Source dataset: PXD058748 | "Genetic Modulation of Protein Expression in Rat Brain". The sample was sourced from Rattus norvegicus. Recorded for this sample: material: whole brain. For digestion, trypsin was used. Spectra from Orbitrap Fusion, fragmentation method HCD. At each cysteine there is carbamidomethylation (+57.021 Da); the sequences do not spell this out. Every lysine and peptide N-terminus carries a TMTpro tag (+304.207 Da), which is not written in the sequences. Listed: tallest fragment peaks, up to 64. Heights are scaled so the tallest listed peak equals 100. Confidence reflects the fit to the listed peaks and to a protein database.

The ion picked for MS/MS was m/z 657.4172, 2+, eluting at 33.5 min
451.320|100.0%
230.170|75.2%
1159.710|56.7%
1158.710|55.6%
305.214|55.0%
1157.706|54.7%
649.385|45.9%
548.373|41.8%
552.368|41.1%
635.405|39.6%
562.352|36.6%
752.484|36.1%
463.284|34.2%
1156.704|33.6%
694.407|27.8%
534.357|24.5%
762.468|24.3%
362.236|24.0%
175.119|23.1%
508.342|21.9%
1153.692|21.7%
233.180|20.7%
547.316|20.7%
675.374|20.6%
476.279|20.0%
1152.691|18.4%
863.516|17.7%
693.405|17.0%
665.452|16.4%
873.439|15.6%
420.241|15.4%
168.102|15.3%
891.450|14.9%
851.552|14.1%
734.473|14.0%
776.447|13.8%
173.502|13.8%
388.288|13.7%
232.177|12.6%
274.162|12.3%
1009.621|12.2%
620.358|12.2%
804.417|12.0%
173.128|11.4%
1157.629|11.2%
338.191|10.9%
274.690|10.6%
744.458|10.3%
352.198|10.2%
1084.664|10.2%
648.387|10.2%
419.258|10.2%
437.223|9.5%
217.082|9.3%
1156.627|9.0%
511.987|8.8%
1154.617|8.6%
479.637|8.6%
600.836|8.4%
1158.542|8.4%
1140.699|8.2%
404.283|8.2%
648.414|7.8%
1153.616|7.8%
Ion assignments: tag ion at 305.214, b1+ at 362.236, y1+ at 451.320, b2+ at 463.284, a3+ at 534.357, y2+ at 552.368, b3+ at 562.352, parent-H2O++ at 648.414, b4+ at 649.385, y3+ at 665.452, y4-H2O+ at 734.473, b5-H2O+ at 744.458, y4+ at 752.484, b5+ at 762.468, y5+ at 851.552, b6+ at 863.516
Best hit: GTVSLTK
Confidence: 85%
Close rivals: GTVSITK [15%]
The sequence fits with Ile and with Leu.
Modifications: only the fixed ones | Theoretical neutral mass: 1312.8211 Da | Precursor mass error: -1.0 ppm | Measured neutral mass: 1312.820 Da